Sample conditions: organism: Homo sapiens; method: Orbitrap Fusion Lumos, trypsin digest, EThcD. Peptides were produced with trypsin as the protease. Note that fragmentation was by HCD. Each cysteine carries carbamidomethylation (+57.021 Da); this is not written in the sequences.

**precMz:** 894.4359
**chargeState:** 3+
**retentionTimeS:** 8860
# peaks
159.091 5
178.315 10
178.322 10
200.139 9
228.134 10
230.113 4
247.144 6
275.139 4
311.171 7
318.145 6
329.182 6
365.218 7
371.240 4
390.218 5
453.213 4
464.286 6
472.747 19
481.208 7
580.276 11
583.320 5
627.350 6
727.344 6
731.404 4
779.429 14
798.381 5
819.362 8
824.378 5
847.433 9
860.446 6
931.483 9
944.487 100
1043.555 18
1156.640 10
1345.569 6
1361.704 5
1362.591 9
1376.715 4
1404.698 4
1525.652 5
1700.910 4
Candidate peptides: {"NLTFGNGDPNSTSGYLVPGYYVFAK": "99%"}
Theoretical neutral mass: 2680.2809 Da; Error: +1.8 ppm; Intensity explained: 72%; Order taken from the database: N1-L2, F4-D8, P9-S13, G19-Y20, F23-K25
Peak labels:
200.139 → a2
228.134 → b2
247.144 → VF internal
311.171 → b3-H2O
318.145 → PGY internal
329.182 → b3
365.218 → y3
464.286 → y4
472.747 → y8++
481.208 → PGYY internal
580.276 → PGYYV internal
627.350 → y5
727.344 → PGYYVF internal
819.362 → b8
847.433 → y7
944.487 → y8
1043.555 → y9
1156.640 → y10
1345.569 → b14-NH3
1362.591 → b14
1376.715 → y12
1525.652 → b15